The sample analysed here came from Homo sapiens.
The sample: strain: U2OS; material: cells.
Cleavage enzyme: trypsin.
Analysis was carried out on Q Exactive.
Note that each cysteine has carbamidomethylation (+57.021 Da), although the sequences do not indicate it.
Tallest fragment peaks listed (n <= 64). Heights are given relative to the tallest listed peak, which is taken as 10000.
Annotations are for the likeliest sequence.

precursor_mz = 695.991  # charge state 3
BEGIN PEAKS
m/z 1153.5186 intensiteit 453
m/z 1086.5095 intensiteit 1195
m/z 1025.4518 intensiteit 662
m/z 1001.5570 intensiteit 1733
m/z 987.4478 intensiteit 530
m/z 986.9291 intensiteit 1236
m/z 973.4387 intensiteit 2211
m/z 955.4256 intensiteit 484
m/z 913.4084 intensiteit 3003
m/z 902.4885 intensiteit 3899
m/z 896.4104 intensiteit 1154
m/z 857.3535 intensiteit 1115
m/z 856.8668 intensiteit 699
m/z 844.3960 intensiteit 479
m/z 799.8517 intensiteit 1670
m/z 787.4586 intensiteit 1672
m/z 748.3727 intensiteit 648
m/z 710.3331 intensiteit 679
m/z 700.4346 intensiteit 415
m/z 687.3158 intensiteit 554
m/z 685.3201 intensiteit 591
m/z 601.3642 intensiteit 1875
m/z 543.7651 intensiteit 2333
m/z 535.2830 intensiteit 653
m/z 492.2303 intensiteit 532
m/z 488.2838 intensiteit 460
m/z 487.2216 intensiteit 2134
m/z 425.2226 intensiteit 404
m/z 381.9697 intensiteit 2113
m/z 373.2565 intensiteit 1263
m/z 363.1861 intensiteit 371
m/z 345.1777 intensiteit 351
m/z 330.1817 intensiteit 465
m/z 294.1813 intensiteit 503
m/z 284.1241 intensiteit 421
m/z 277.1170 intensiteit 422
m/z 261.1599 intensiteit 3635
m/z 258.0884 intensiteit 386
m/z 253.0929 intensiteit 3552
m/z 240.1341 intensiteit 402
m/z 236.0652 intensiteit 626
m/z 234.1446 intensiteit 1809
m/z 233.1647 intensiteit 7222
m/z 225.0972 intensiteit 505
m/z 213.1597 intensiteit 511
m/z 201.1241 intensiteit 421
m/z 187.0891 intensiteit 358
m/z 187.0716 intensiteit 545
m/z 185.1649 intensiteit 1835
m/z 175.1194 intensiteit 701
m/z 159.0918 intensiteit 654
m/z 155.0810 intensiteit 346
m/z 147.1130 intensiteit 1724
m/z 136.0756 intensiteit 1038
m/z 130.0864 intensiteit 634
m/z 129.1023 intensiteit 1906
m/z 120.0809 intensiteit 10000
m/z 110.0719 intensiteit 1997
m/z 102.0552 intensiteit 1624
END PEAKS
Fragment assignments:
- 147.1130: y1 +K
- 234.1446: y2 +S
- 363.1861: y3 +E
- 492.2303: y4 +E
- 710.3331: y6 +AF
- 896.4104: y7 +W
- 1025.4518: y8 +E
- 856.8668: y14^2
- 913.4084: y15^2 +L
- 986.9291: y16^2 +F
- 261.1599: b2 +LF
- 129.1023: y1-18
- 130.0864: y1-17
- 345.1777: y3-18
- 233.1647: a2
- 187.0716: internal GE
- 277.1170: internal FE
- 102.0552: immonium E
- 120.0809: immonium F
- 159.0918: immonium W
First choice: LFLDGEEEKEWAFEESK
Posterior probability: 99%
Lower-ranked matches: none close
Modified residues: none; Monoisotopic mass: 2084.9579 Da; Explained intensity: 48%; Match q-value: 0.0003; Organism: Homo sapiens